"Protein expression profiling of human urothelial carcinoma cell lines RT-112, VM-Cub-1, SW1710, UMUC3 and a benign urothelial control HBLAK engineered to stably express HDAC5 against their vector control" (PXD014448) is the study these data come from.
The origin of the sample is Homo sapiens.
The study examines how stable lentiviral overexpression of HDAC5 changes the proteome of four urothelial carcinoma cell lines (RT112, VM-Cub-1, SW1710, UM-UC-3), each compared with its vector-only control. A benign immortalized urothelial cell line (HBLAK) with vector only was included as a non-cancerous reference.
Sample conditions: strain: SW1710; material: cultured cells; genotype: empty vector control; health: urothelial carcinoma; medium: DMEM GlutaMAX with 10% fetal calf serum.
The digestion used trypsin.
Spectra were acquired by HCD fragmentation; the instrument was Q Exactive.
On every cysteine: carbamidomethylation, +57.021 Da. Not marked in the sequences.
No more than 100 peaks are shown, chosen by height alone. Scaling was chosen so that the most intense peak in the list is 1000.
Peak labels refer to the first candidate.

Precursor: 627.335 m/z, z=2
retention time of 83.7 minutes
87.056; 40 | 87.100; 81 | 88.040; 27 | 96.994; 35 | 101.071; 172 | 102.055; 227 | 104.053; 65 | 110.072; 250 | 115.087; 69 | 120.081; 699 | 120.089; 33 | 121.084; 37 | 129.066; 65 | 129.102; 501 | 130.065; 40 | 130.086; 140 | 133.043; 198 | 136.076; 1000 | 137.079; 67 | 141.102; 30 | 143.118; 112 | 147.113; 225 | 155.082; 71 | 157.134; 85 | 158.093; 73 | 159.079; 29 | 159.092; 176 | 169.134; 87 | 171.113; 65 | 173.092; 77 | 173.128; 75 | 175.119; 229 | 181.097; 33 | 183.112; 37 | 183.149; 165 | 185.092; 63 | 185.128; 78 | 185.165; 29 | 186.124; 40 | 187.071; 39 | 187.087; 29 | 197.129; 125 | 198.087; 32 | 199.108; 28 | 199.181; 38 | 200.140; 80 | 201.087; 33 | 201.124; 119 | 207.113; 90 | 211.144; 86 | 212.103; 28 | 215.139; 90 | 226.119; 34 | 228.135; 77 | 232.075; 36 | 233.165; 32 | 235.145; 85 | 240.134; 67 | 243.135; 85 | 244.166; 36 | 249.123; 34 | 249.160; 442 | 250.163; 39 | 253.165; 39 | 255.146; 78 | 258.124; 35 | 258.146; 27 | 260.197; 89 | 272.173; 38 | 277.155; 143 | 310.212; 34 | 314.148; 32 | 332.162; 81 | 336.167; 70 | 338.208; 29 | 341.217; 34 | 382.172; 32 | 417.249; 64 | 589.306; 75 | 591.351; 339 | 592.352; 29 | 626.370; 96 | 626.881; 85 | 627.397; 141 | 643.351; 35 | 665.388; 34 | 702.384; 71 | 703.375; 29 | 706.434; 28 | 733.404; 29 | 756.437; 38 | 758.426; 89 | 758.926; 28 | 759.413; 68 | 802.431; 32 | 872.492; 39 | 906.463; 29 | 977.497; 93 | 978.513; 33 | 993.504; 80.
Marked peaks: y1 (147.113), y2 (260.197), y5 (591.351), y7 (906.463), b2 (277.155), y1-H2O (129.102), y1-NH3 (130.086), y6-H2O (702.384), a2 (249.160), internal PSF-H2O (314.148), internal PSF (332.162), imm. E (102.055), imm. F (120.081), imm. Y (136.076), imm. W (159.092), imm. F iso1 (121.084), imm. Y iso1 (137.079), a2 iso1 (250.163), y5 iso1 (592.352)
Top candidate: LYAWEPSFLK (prob. 99%)
Molecular formula: C63H88N12O15
Calculated mass: 1252.6492 Da
Explained intensity: 45%
Backbone bonds with an ion: 5 of 9
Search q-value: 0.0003
Observed mass: 1252.655 Da